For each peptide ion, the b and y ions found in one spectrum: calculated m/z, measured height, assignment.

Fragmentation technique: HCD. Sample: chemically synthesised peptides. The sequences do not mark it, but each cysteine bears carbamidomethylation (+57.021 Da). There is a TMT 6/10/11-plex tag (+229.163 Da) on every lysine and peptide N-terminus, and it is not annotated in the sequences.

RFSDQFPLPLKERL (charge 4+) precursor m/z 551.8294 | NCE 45
193.639 (Intensität 0.06) = b1(2+)
267.173 (Intensität 0.02) = b2(2+)
288.203 (Intensität 0.06) = y2
310.690 (Intensität 0.03) = b3(2+)
368.203 (Intensität 1.00) = b4(2+)
386.271 (Intensität 0.03) = b1
387.755 (Intensität 0.02) = y4(2+)
417.246 (Intensität 0.02) = y3
432.232 (Intensität 0.46) = b5(2+)
444.297 (Intensität 0.01) = y5(2+)
492.824 (Intensität 0.25) = y6(2+)
505.766 (Intensität 0.27) = b6(2+)
549.366 (Intensität 0.05) = y7(2+)
554.293 (Intensität 0.12) = b7(2+)
597.892 (Intensität 0.13) = y8(2+)
610.835 (Intensität 0.06) = b8(2+)
620.372 (Intensität 0.02) = b3
671.426 (Intensität 0.02) = y9(2+)
735.399 (Intensität 0.15) = b4
774.503 (Intensität 0.02) = y4
863.457 (Intensität 0.10) = b5
984.640 (Intensität 0.09) = y6
1010.526 (Intensität 0.04) = b6
1097.724 (Intensität 0.01) = y7
1194.777 (Intensität 0.02) = y8

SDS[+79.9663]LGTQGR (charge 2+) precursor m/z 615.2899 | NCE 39
175.119 (Intensität 0.63) = y1
232.140 (Intensität 0.22) = y2
317.202 (Intensität 0.21) = b1
360.199 (Intensität 0.17) = y3
432.229 (Intensität 1.00) = b2
461.247 (Intensität 0.14) = y4
518.268 (Intensität 0.33) = y5
631.352 (Intensität 0.47) = y6

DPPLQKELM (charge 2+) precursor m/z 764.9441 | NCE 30
345.197 (Intensität 1.00) = b1
442.250 (Intensität 0.04) = b2
544.323 (Intensität 0.02) = y7(2+)
569.355 (Intensität 0.05) = b6(2+)
592.849 (Intensität 0.47) = y8(2+)
633.877 (Intensität 0.18) = b7(2+)
652.387 (Intensität 0.02) = b4
690.419 (Intensität 0.18) = b8(2+)
749.443 (Intensität 0.04) = y4
780.445 (Intensität 0.02) = b5
877.501 (Intensität 0.03) = y5
990.586 (Intensität 0.02) = y6
1087.638 (Intensität 0.05) = y7
1184.691 (Intensität 0.42) = y8

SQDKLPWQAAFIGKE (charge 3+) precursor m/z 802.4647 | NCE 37
148.060 (Intensität 0.01) = y1
317.202 (Intensität 0.12) = b1
445.261 (Intensität 0.09) = b2
459.276 (Intensität 0.50) = b4(2+)
505.318 (Intensität 0.17) = y2
515.818 (Intensität 0.86) = b5(2+)
560.288 (Intensität 0.70) = b3
562.340 (Intensität 0.97) = y3
564.345 (Intensität 0.27) = b6(2+)
657.385 (Intensität 0.52) = b7(2+)
675.424 (Intensität 0.58) = y4
688.382 (Intensität 0.05) = y10(2+)
721.414 (Intensität 1.00) = b8(2+)
756.932 (Intensität 0.73) = b9(2+)
792.451 (Intensität 0.72) = b10(2+)
822.492 (Intensität 0.56) = y5
865.985 (Intensität 0.27) = b11(2+)
893.529 (Intensität 0.50) = y6
917.546 (Intensität 0.22) = b4
922.527 (Intensität 0.09) = b12(2+)
923.553 (Intensität 0.18) = y12(2+)
951.038 (Intensität 0.02) = b13(2+)
964.567 (Intensität 0.54) = y7
981.067 (Intensität 0.03) = y13(2+)
1030.630 (Intensität 0.29) = b5
1045.096 (Intensität 0.03) = y14(2+)
1092.625 (Intensität 0.21) = y8
1127.682 (Intensität 0.02) = b6
1278.704 (Intensität 0.07) = y9
1313.762 (Intensität 0.04) = b7
1375.757 (Intensität 0.30) = y10
1441.820 (Intensität 0.03) = b8
1488.841 (Intensität 0.03) = y11
1512.858 (Intensität 0.02) = b9
1583.895 (Intensität 0.02) = b10
1730.963 (Intensität 0.02) = b11

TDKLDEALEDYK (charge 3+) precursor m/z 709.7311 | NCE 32
331.218 (Intensität 0.03) = b1
376.276 (Intensität 0.15) = y1
402.255 (Intensität 0.03) = b3(2+)
446.245 (Intensität 0.16) = b2
458.797 (Intensität 0.07) = b4(2+)
516.310 (Intensität 1.00) = b5(2+)
539.339 (Intensität 0.41) = y2
580.832 (Intensität 0.29) = b6(2+)
616.350 (Intensität 0.36) = b7(2+)
654.366 (Intensität 0.17) = y3
672.892 (Intensität 0.21) = b8(2+)
737.414 (Intensität 0.25) = b9(2+)
783.409 (Intensität 0.23) = y4
794.927 (Intensität 0.60) = b10(2+)
841.474 (Intensität 0.21) = y10(2+)
876.459 (Intensität 0.06) = b11(2+)
896.493 (Intensität 0.10) = y5
967.530 (Intensität 0.11) = y6
1096.572 (Intensität 0.33) = y7

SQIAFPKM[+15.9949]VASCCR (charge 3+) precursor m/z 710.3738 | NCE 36
175.119 (Intensität 0.40) = y1
317.202 (Intensität 0.30) = b1
445.261 (Intensität 0.60) = b2
558.345 (Intensität 0.60) = b3
582.212 (Intensität 0.10) = y4
615.884 (Intensität 0.40) = b7(2+)
629.382 (Intensität 1.00) = b4
653.249 (Intensität 0.20) = y5
677.336 (Intensität 0.20) = y9(2+)
752.318 (Intensität 0.20) = y6
776.450 (Intensität 0.70) = b5

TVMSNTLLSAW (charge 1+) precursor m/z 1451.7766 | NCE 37
205.097 (Intensität 0.05) = y1
331.218 (Intensität 0.50) = b1
430.286 (Intensität 0.63) = b2
561.327 (Intensität 0.53) = b3
648.359 (Intensität 0.37) = b4
762.402 (Intensität 0.70) = b5
863.449 (Intensität 1.00) = b6
976.534 (Intensität 0.55) = b7
1089.618 (Intensität 0.27) = b8
1176.650 (Intensität 0.12) = b9

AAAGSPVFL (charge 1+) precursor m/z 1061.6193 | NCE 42
279.170 (Intensität 0.15) = y2
301.207 (Intensität 1.00) = b1
372.244 (Intensität 0.98) = b2
443.282 (Intensität 0.68) = b3
500.303 (Intensität 0.83) = b4
587.335 (Intensität 0.51) = b5
684.388 (Intensität 0.03) = b6
783.456 (Intensität 0.04) = b7

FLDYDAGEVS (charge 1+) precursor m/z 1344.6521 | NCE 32
377.239 (Intensität 0.27) = b1
490.323 (Intensität 0.18) = b2
605.350 (Intensität 0.87) = b3
768.413 (Intensität 0.16) = b4
883.440 (Intensität 1.00) = b5
954.477 (Intensität 0.27) = b6
1011.498 (Intensität 0.25) = b7
1140.541 (Intensität 0.66) = b8
1239.609 (Intensität 0.22) = b9

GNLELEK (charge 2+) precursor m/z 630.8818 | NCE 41
287.192 (Intensität 0.22) = b1
376.276 (Intensität 0.67) = y1
401.235 (Intensität 0.56) = b2
505.318 (Intensität 0.41) = y2
514.319 (Intensität 0.31) = b3
618.402 (Intensität 0.43) = y3
643.361 (Intensität 1.00) = b4
747.445 (Intensität 0.28) = y4
756.445 (Intensität 0.41) = b5
860.529 (Intensität 0.11) = y5
885.488 (Intensität 0.33) = b6
974.572 (Intensität 0.09) = y6

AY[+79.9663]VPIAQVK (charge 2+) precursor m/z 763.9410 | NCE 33
301.207 (Intensität 0.21) = b1
376.276 (Intensität 0.65) = y1
442.792 (Intensität 0.02) = y6(2+)
475.344 (Intensität 0.30) = y2
544.237 (Intensität 0.37) = b2
603.403 (Intensität 0.23) = y3
643.305 (Intensität 0.80) = b3
674.440 (Intensität 0.49) = y4
740.358 (Intensität 0.05) = b4
787.524 (Intensität 0.04) = y5
853.442 (Intensität 0.34) = b5
884.577 (Intensität 1.00) = y6
924.479 (Intensität 0.20) = b6
983.645 (Intensität 0.12) = y7
1052.538 (Intensität 0.18) = b7
1151.606 (Intensität 0.15) = b8
1226.675 (Intensität 0.09) = y8

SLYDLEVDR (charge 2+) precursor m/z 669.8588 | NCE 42
175.119 (Intensität 1.00) = y1
290.146 (Intensität 0.07) = y2
317.202 (Intensität 0.33) = b1
389.214 (Intensität 0.23) = y3
430.286 (Intensität 0.25) = b2
518.257 (Intensität 0.05) = y4
593.350 (Intensität 0.12) = b3
631.341 (Intensität 0.45) = y5
708.377 (Intensität 0.70) = b4
746.368 (Intensität 0.05) = y6
821.461 (Intensität 0.15) = b5
909.431 (Intensität 0.05) = y7
950.503 (Intensität 0.12) = b6
1022.515 (Intensität 0.03) = y8

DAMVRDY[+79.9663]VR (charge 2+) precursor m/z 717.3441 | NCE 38
175.119 (Intensität 0.60) = y1
274.187 (Intensität 0.06) = y2
345.197 (Intensität 0.72) = b1
394.676 (Intensität 0.02) = y5(2+)
401.726 (Intensität 0.07) = b5(2+)
416.234 (Intensität 0.19) = b2
444.210 (Intensität 0.03) = y6(2+)
459.239 (Intensität 0.19) = b6(2+)
509.731 (Intensität 0.04) = y7(2+)
517.217 (Intensität 0.63) = y3
545.249 (Intensität 1.00) = y8(2+)
547.275 (Intensität 0.29) = b3
580.754 (Intensität 0.09) = b7(2+)
630.288 (Intensität 0.18) = b8(2+)
632.244 (Intensität 0.22) = y4
646.343 (Intensität 0.23) = b4
788.345 (Intensität 0.03) = y5
802.444 (Intensität 0.07) = b5
887.414 (Intensität 0.07) = y6
917.471 (Intensität 0.23) = b6
1018.454 (Intensität 0.04) = y7
1089.491 (Intensität 0.17) = y8
1259.569 (Intensität 0.08) = b8

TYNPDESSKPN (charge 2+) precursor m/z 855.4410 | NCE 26
230.114 (Intensität 0.05) = y2
331.218 (Intensität 0.10) = b1
494.281 (Intensität 0.09) = b2
587.371 (Intensität 0.04) = y3
608.324 (Intensität 0.31) = b3
740.888 (Intensität 1.00) = b9(2+)
761.435 (Intensität 0.10) = y5
789.414 (Intensität 0.08) = b10(2+)
820.404 (Intensität 0.27) = b5
890.478 (Intensität 0.24) = y6
949.446 (Intensität 0.09) = b6
1005.505 (Intensität 0.03) = y7
1036.479 (Intensität 0.06) = b7
1102.558 (Intensität 0.34) = y8
1123.510 (Intensität 0.03) = b8
1216.601 (Intensität 0.11) = y9
1379.664 (Intensität 0.11) = y10